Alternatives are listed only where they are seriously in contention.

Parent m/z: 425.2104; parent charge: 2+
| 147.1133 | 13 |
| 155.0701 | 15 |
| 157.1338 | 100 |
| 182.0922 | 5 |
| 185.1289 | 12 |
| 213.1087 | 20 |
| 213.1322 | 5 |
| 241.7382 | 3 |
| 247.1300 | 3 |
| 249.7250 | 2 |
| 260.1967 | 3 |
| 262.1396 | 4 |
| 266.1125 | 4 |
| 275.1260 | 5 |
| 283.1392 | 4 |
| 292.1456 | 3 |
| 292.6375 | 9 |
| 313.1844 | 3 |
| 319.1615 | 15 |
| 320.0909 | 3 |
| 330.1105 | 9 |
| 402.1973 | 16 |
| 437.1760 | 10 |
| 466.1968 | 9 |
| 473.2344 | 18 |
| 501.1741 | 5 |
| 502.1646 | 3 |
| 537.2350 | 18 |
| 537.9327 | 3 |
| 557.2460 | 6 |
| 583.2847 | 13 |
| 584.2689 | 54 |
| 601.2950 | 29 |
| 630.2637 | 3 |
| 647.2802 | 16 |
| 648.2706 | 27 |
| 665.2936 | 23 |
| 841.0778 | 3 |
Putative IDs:
1. AIQAM[Oxidation]GDK 0.99
PTMs: oxidation on M5; Chemical formula: C34H60N10O13S; Calculated mass: 848.4062 Da; Intensity explained: 62%; Backbone bonds with an ion: 6 of 7; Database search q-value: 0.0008; Source protein: Propionyl-CoA carboxylase alpha chain, mitochondrial (PCCA, P05165); Organism: Homo sapiens; Specificity: one end was not made by the enzyme; Order not shown by the fragments: A1-I2
Fragment ions:
- y1, 147.1133
- a2, 157.1338
- b2, 185.1289
- y2, 262.1396
- b3, 313.1844
- y3, 319.1615
- int M[Oxidation]GD, 320.0909
- y4-CH4SO, 402.1973
- y4, 466.1968
- y5-CH4SO, 473.2344
- y5, 537.2350
- y6-CH4SO, 601.2950
- y6-H2O, 647.2802
- y6-NH3, 648.2706
- y6, 665.2936

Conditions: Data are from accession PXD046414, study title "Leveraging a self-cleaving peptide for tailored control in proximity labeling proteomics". The sample comes from Homo sapiens. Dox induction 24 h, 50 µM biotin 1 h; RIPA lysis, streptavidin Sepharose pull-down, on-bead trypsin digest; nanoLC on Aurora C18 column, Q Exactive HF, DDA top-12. Sample conditions: material: cells; extract: streptavidin pull-down of biotinylated proteins. Proteins were subjected to digestion with trypsin. MS/MS acquired on Q Exactive HF. Charge deconvolution was applied to those fragments whose charge was readable.